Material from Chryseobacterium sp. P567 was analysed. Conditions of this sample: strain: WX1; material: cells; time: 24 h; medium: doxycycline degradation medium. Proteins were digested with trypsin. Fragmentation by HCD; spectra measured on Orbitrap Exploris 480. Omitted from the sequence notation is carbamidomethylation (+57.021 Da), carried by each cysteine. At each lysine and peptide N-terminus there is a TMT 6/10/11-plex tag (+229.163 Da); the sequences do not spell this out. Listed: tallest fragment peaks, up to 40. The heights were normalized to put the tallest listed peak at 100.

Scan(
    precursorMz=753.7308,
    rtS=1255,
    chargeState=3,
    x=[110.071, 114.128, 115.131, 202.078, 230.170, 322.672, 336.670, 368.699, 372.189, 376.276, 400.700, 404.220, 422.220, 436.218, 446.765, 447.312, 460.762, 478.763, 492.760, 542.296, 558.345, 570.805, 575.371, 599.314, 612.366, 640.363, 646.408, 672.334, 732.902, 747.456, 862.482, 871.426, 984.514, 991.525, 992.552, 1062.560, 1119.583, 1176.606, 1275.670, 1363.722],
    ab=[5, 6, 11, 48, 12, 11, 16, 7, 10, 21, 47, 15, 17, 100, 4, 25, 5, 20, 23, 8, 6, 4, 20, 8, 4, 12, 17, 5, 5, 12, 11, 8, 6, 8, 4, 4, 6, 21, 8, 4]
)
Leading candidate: TM(ox)GHAGAIVGGAEDTAQAK
Probability correct: 0.99
Lower-ranked matches: n/a
Modifications: oxidation on M2
Molecular formula: C89[13C]8H161N25[15N]2O32S
Intensity explained: 70%
Bond coverage: 15 of 18
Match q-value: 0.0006
Observed mass: 2258.171 Da
Fragment annotation: y1 = 376.276, y2 = 447.312, y3 = 575.371, y4 = 646.408, y5 = 747.456, y6 = 862.482, y7 = 991.525, y8 = 1062.560, y9 = 1119.583, y10 = 1176.606, y11 = 1275.670, b4 = 672.334, b4 2+ = 336.670, b5 2+ = 372.189, b6 2+ = 400.700, b7 = 871.426, b7 2+ = 436.218, b8 = 984.514, b8 2+ = 492.760, b9 2+ = 542.296, b10 2+ = 570.805, b11 2+ = 599.314, y3-NH3 = 558.345, Imm-H = 110.071, tag ion = 230.170